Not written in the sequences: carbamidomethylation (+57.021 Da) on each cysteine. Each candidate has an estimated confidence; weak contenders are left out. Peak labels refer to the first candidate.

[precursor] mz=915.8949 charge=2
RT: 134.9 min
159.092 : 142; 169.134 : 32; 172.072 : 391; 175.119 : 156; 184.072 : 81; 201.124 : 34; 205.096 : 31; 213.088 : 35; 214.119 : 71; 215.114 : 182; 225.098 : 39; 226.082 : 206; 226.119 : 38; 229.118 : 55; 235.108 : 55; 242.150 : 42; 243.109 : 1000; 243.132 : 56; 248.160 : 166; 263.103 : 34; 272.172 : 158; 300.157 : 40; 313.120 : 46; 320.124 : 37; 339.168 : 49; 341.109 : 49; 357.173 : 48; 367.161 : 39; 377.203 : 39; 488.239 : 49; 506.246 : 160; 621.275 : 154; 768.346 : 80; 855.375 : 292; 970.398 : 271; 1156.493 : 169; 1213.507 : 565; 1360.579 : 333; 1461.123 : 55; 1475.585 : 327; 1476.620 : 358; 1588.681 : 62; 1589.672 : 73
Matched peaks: y(2) (248.160), y(3) (377.203), y(4) (506.246), y(5) (621.275), y(6) (768.346), y(7) (855.375), y(8) (970.398), y(9) (1156.493), y(10) (1213.507), y(11) (1360.579), y(12) (1475.585), y(13) (1588.681), b(2) (172.072), b(3) (243.109), y(4)-H2O (488.239), b(3)-H2O (225.098), b(3)-NH3 (226.082), b(4)-NH3 (339.168), a(3) (215.114), int LD-CO (201.124), int FG (205.096), int LD (229.118), int SF (235.108), int GAL (242.150), int DF (263.103), int ALD (300.157), int DFG (320.124), imm(W) (159.092), y(13) isotope (1589.672)
Interpretation: NGALDFGWDSFDEETK
Probability: 0.99
Elemental formula: C81H111N19O30
Error: +0.4 ppm
Explained intensity: 81%
Backbone bonds with an ion: 13 of 15
Observed mass: 1829.775 Da
Order taken from the database: N1-G2, T15-K16

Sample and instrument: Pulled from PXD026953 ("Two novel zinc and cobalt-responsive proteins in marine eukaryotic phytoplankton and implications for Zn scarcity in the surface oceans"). Experimental condition: organism: Thalassiosira pseudonana; strain: CCMP1335; material: whole cells; treatment: cobalt added (no zinc); time: log phase; medium: EDTA-buffered trace metal seawater medium. The protein sample was treated with trypsin for digestion. The peptides were measured on Q Exactive.